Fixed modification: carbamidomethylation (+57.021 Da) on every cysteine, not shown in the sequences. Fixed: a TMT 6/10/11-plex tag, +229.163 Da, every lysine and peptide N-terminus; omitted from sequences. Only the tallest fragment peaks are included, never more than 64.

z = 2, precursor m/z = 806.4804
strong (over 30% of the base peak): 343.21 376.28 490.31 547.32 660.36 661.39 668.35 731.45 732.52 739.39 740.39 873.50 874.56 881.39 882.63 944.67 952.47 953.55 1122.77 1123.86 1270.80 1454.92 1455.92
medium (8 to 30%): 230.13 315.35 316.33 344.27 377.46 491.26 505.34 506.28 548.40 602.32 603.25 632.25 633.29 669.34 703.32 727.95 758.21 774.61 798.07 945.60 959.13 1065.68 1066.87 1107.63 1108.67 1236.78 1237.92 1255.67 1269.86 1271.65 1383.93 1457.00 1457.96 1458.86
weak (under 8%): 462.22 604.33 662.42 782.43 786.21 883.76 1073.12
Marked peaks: a1 315.35, b1 343.21, y1 376.28, y1 13C 377.46, a2 462.22, b2 490.31, y2 505.34, b3 547.32, b4 660.36, y3 668.35, y3 13C 669.34, b5 731.45, y4 739.39, b7 873.50, y6 881.39, b8 944.67, b8 13C 945.60, y7 952.47, y8 1065.68, b9 1107.63, y9 1122.77, b10 1236.78, y10 1269.86
Call: LFGLAAAAYEK
How sure: 99%
Close rivals: none found
Modifications: only the fixed ones
Theoretical neutral mass: 1610.9438 Da
Explained intensity: 45%
Backbone bonds with an ion: 9 of 10
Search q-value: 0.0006
Source protein: Alpha-soluble NSF attachment protein (PAPYR_4886, A0ABQ8UKZ0)
Protein positions: 45-55
Order not fixed by the main ion series: none

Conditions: Species of origin: Paratrimastix pyriformis. Experimental condition: material: cells; tmt channels: differential centrifugation subcellular fractions (LOPIT). The digesting enzyme was trypsin. Instrument: Orbitrap Fusion (fragmentation by CID). Low-resolution MS/MS; allow 0.5 m/z on fragment masses.